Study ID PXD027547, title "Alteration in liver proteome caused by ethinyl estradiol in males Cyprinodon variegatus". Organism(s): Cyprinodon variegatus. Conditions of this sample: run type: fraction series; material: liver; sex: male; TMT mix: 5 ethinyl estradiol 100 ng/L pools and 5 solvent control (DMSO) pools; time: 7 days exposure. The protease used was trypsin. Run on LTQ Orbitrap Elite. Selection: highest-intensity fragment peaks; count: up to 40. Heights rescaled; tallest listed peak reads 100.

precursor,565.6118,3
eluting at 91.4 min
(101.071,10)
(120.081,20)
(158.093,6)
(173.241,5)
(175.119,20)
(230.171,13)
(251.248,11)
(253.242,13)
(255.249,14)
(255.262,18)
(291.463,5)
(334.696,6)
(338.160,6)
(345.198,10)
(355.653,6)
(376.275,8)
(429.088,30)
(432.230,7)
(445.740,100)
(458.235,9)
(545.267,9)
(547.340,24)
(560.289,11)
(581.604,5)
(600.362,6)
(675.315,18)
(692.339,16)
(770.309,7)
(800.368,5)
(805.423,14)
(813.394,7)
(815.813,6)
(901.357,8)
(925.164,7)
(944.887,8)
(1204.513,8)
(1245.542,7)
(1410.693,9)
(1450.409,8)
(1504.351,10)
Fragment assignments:
mz,ion
101.071,immonium Q
120.081,immonium F
158.093,y1-NH3
175.119,y1
230.171,cleaved tag
338.160,y6-NH3^2+
345.198,b1
432.230,b2
458.235,y4
545.267,y5
560.289,b3
675.315,b4
692.339,y6
805.423,y7
Match: (+229.16)-DSQDSQLFSPADR, probability 99%
Mods: a TMT 6/10/11-plex tag on the N-terminus | Calculated monoisotopic mass: 1693.8110 Da | Intensity explained: 33% | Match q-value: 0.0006